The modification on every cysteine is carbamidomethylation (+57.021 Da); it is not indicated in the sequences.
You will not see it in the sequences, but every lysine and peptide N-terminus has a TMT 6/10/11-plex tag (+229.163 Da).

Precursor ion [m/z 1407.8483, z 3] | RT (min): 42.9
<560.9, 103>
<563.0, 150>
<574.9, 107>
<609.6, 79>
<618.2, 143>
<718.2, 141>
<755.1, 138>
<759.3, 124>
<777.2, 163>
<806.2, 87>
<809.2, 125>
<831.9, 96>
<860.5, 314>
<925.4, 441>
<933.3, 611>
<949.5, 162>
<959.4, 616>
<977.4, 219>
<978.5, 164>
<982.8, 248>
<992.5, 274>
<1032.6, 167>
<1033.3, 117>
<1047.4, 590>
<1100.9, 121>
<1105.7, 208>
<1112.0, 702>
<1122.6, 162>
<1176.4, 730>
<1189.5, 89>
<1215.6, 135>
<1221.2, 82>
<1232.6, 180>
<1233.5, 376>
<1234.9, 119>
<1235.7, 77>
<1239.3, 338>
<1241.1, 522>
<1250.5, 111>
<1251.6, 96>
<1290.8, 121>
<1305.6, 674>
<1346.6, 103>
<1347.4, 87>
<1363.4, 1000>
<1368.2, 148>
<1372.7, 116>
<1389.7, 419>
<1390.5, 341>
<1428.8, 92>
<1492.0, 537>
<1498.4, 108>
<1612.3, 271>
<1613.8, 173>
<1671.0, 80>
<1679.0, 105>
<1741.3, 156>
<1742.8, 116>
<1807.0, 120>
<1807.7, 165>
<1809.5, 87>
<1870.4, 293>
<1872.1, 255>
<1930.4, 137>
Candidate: KEEEEDEEDEEDEEEEEDEEDEEEEEDDDD
Confidence: 99%
Formula: C158[13C]8H239N33[15N]2O93; Calculated mass: 4220.5257 Da; Intensity explained: 48%; Bond coverage: 14 of 29; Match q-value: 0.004; Taxon: Sus scrofa; Precursor neutral mass: 4220.523 Da; Order taken from the database: K1-D6, E7-E11, D21-E23
Fragment assignments:
| m/z | ion |
|---|---|
| 1363.4 | b18 2+ |
| 1176.4 | b15 2+ |
| 1112.0 | b14 2+ |
| 1305.6 | b17 2+ |
| 1047.4 | b13 2+ |
| 1492.0 | b20 2+ |
| 1241.1 | b16 2+ |
| 925.4 | b11 2+ |
| 1239.3 | y10 |
| 1870.4 | y15 |
| 1612.3 | y13 |
| 1872.1 | b26 2+ |
| 982.8 | b12 2+ |
| 1807.7 | b25 2+ |
| 1741.3 | y14 |
| 1368.2 | y11 |
| 1679.0 | b23 2+ |
| 1221.2 | y10-H2O |
| 609.6 | b6 2+ |

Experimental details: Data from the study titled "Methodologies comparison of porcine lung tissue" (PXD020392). The sample was sourced from Sus scrofa domesticus. The sample: material: lung tissue; tmt mix: control and hydrogen sulfide inhalation lung samples; fraction: fraction 4. Proteins were cut into peptides with trypsin. The spectra come from Orbitrap Fusion Lumos, and fragmentation was by CID. Fragment masses are of low resolution, good to about 0.5 m/z.